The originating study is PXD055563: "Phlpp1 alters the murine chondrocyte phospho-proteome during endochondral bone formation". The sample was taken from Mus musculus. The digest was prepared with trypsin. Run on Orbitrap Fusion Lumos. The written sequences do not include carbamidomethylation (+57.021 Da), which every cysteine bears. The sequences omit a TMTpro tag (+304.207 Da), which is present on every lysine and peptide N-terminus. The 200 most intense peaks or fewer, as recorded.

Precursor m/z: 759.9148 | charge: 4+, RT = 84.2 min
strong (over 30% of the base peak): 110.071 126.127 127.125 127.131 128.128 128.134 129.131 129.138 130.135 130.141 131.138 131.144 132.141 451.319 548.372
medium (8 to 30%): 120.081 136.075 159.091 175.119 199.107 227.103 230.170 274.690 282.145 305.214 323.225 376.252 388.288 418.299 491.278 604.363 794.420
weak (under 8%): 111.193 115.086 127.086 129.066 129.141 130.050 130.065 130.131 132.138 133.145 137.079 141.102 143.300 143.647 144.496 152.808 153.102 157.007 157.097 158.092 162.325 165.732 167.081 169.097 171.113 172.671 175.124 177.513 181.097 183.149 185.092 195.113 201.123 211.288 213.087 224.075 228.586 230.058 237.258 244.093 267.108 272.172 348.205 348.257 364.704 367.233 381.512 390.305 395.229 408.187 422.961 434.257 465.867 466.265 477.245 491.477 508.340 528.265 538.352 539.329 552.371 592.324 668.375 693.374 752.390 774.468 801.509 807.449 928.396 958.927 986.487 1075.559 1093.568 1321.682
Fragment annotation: {"451.32": "y1 +K", "548.37": "y2 +P", "274.69": "y2²⁺", "774.47": "y4 +PE", "376.25": "b1 +A", "491.28": "b2 +D", "592.32": "b3 +T", "693.37": "b4 +T", "794.42": "b5 +T", "1093.57": "b8 +PTT", "1321.68": "b10 +ID", "1075.56": "b8-H2O", "348.26": "a1", "282.15": "int. PPS", "348.21": "int. PIH", "395.23": "int. PPSL", "466.27": "int. PPSLA", "477.25": "int. PIHE", "528.27": "int. PTTID", "110.07": "imm. H", "305.21": "intact tag", "126.13": "reporter", "127.13": "reporter", "127.13": "reporter", "128.13": "reporter", "128.13": "reporter", "129.13": "reporter", "129.14": "reporter", "129.14": "reporter", "130.13": "reporter", "130.14": "reporter", "130.14": "reporter", "131.14": "reporter", "131.14": "reporter", "132.14": "reporter", "132.14": "reporter", "133.15": "reporter"}
Interpretation: ADTTTPTTIDPIHEPPSLAPEPK
Reliability: 90%
Modified residues: only the fixed ones | Precursor error: -0.4 ppm | Share of listed intensity explained: 78% | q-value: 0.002 | Protein's organism: Mus musculus | Order not fixed by the main ion series: P6-T8, I9-D10, P11-A19, P20-E21